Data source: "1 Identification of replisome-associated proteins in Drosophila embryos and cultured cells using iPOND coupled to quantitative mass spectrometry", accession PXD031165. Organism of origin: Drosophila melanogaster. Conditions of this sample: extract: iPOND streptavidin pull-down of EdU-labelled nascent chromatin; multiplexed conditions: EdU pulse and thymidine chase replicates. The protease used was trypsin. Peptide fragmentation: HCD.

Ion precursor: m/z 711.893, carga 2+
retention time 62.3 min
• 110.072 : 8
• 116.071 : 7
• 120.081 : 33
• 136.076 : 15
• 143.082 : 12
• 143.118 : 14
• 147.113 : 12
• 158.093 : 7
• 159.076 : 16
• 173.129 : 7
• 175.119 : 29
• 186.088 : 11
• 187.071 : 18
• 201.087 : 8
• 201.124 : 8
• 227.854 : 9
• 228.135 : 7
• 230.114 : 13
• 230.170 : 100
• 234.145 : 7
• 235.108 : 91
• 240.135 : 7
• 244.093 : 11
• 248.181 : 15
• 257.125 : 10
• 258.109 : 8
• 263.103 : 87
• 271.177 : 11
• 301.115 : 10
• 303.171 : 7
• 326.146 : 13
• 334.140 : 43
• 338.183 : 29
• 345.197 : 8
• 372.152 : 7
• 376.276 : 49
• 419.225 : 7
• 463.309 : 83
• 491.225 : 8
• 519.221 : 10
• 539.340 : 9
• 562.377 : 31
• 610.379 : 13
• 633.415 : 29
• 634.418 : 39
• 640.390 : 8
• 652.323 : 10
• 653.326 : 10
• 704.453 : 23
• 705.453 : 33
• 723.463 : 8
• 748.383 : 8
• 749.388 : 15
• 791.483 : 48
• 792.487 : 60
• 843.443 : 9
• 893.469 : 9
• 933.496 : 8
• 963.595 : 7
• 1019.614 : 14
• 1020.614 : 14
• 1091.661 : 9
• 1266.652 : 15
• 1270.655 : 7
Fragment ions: y1 +K(tmt) at 376.276, y2 +S at 463.309, y3 +V at 562.377, y4 +A at 633.415, y5 +A at 704.453, y6 +S at 791.483, b2 +DF at 263.103, b3 +A at 334.140, b6 +AGG at 519.221, a2 at 235.108, a6 at 491.225, internal AA at 143.082, internal SA at 159.076, internal IS-CO at 173.129, internal AGG at 186.088, internal IS at 201.124, internal GGI at 228.135, internal SAA at 230.114, internal AAGG at 257.125, imm. F at 120.081, cleaved tag at 230.170
Assignment: DFAAGGISAAVSK(tmt)
Assignment confidence: near certain
Modified residues: a TMT 6/10/11-plex tag on K13
Chemical formula: C60[13C]4H104N15[15N]O20
Matched intensity: 56%
Bond coverage: 9 of 12
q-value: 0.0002
Taxon: Drosophila melanogaster
Neutral mass: 1421.771 Da
Stretches of unproven order: D1-F2, A4-G6